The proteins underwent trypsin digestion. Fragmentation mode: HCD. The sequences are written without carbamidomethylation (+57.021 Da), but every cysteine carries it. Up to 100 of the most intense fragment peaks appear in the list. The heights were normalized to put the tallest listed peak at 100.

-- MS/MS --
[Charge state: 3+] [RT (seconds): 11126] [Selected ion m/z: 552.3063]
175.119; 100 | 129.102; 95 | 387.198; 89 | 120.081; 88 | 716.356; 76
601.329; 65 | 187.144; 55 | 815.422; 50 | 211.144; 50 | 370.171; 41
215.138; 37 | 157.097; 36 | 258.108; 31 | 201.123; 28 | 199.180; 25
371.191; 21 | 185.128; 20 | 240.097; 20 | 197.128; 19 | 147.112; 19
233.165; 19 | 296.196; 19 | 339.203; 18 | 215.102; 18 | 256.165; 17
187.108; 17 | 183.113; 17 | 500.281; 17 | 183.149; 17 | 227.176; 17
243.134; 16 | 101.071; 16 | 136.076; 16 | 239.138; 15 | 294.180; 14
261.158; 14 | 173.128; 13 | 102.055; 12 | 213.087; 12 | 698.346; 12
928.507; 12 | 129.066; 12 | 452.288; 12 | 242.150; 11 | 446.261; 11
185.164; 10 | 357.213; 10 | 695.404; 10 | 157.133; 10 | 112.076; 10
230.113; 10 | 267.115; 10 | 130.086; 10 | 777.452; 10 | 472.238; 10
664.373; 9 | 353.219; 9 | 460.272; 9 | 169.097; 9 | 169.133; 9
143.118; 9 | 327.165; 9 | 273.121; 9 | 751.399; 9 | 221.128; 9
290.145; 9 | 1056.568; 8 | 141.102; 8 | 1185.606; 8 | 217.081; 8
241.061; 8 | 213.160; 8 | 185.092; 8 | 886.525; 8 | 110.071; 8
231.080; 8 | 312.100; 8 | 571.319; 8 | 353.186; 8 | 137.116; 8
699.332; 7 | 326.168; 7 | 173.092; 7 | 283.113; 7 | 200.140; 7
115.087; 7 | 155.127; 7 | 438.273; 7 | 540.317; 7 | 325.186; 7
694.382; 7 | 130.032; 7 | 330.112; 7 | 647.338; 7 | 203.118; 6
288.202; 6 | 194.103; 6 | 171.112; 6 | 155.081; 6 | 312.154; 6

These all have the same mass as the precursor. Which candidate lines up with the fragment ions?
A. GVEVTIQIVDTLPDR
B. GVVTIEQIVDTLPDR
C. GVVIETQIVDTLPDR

Answer: B

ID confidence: 99%
Interpreted peaks: 175.119 y1, 290.145 y2, 387.198 y3, 194.103 y3 2+, 500.281 y4, 601.329 y5, 716.356 y6, 815.422 y7, 928.507 y8, 1056.568 y9, 1185.606 y10, 157.097 b2, 256.165 b3, 357.213 b4, 273.121 y2-NH3, 370.171 y3-NH3, 698.346 y6-H2O, 699.332 y6-NH3, 339.203 b4-H2O, 452.288 b5-H2O, 129.102 a2, 326.168 int LPD, 371.191 int IEQ, 472.238 int TIEQ, 101.071 immonium Q, 102.055 immonium E